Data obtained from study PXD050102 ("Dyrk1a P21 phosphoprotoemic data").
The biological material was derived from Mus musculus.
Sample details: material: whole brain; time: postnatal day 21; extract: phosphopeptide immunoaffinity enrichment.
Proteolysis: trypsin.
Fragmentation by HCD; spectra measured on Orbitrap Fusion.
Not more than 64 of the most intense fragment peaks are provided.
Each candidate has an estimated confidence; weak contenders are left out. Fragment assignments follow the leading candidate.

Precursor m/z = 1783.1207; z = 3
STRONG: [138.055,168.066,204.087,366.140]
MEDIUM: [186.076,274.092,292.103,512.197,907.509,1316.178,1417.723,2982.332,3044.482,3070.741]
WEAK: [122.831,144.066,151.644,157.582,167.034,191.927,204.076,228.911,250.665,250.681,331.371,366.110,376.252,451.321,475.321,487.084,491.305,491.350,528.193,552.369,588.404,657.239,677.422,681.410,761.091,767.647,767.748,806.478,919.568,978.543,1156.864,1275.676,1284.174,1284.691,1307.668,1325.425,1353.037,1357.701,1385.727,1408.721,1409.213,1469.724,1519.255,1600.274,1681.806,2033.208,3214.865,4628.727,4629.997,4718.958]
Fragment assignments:
y1: 451.32
y2: 552.37
y3: 681.41
y5: 907.51
y6: 978.54
y10: 1469.72
b1: 376.25
b2: 475.32
b3: 588.40
b5: 806.48
b6: 919.57
HexNAc fragment: 138.06
HexNAc fragment: 144.07
HexNAc-2H2O: 168.07
HexNAc-H2O: 186.08
HexNAc: 204.09
NeuAc-H2O: 274.09
NeuAc: 292.10
HexHexNAc: 366.14
HexHexNAcFuc: 512.20
Hex2HexNAc: 528.19
HexHexNAcNeuAc: 657.24
Y0 2+: 1316.18
Y1 2+: 1417.72
Y2 2+: 1519.26
Y3 2+: 1600.27
Call: [+304.2071]-AVISMLN[+2715.9626]ETM[+15.9949]NEAPEETK[+304.2071] (confidence 0.90)
Modifications: a TMTpro tag on the N-terminus, an N-glycan of composition HexNAc5Hex6Fuc1NeuAc2 on N7, oxidation on M10 and a TMTpro tag on K18 | Elemental formula: C203[13C]14H358N30[15N]4O114S2 | Monoisotopic mass: 5346.3054 Da | Explained intensity: 79% | Bond coverage: 11 of 17 | Organism: Mus musculus | Neutral mass: 5346.340 Da